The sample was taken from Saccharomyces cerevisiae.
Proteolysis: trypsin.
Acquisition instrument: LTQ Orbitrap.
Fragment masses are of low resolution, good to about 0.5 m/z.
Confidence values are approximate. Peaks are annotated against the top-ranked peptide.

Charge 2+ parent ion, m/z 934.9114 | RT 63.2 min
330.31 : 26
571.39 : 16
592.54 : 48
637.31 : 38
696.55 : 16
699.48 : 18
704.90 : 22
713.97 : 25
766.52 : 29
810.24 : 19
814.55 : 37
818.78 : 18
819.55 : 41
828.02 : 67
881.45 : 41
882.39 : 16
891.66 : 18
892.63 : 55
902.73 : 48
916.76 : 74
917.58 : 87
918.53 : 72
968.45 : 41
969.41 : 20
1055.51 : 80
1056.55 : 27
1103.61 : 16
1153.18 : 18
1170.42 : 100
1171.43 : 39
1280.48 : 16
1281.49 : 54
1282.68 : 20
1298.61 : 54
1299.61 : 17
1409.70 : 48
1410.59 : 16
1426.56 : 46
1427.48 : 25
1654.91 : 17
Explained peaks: b3+ at 330.31, b5+ at 571.39, y5+ at 637.31, b6+ at 699.48, y12-H2O++ at 704.90, y12++ at 713.97, y6+ at 766.52, b7+ at 814.55, y14++ at 828.02, y7+ at 881.45, y7+ 13C at 882.39, y8+ at 968.45, y8+ 13C at 969.41, y9+ at 1055.51, y9+ 13C at 1056.55, b10+ at 1103.61, y10+ at 1170.42, y10+ 13C at 1171.43, y11-H2O+ at 1280.48, y11+ at 1298.61, y11+ 13C at 1299.61, y12+ at 1426.56, y12+ 13C at 1427.48, y14+ at 1654.91
Sequence: TIDIQQDSSDENDNFK, probability 99%
Elemental formula: C76H117N21O34 | Theoretical neutral mass: 1867.8072 Da | Precursor mass error: +0.6 ppm | Matched intensity: 56% | Species: Saccharomyces cerevisiae | Neutral mass: 1867.808 Da | Residues whose order the peaks leave open: T1-I2, N12-K16